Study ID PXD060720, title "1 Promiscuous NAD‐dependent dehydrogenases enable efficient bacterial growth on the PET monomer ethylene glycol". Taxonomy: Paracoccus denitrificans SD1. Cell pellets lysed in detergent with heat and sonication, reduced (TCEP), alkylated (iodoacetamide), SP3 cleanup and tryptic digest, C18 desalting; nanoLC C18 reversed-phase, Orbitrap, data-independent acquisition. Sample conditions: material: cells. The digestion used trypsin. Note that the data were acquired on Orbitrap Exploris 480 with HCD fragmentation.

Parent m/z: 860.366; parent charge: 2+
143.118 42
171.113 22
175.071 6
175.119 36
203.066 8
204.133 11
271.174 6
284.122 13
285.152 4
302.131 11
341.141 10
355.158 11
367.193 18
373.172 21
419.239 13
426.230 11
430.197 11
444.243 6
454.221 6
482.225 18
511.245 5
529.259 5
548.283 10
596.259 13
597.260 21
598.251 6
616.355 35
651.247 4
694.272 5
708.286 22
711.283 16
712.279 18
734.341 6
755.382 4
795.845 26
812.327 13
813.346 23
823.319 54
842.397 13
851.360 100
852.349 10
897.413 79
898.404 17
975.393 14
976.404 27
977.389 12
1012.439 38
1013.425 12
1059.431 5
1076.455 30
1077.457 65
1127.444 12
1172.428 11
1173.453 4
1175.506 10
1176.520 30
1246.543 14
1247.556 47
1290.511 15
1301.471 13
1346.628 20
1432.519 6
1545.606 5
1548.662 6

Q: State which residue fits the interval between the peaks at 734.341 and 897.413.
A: Peak-to-peak difference 163.072; matches tyrosine (Y), residue mass 163.063.

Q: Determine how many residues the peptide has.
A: Residue count: 14.

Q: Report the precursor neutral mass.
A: The expression (m/z − 1.00728) × 2 evaluates to 1718.717 Da.

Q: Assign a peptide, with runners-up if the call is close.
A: ESGRYDDYGEEMLR (almost certain, 99%)

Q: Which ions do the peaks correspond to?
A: 175.12 y1 | 271.17 y2-NH3 | 419.24 y3 | 430.20 b4 | 548.28 y4 | 651.25 b11^2+ | 708.29 b6 | 734.34 y6 | 795.85 y13^2+ | 823.32 b7 | 851.36 prec-H2O^2+ | 897.41 y7 | 1012.44 y8 | 1127.44 y9 | 1172.43 b10 | 1290.51 y10 | 1301.47 b11 | 1432.52 b12 | 1545.61 b13

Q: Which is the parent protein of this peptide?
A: Proline--tRNA ligase (proS, A1B1L0), residues 82 to 95.

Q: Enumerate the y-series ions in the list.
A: y1, y3, y4, y6, y7, y8, y9, y10 and y13.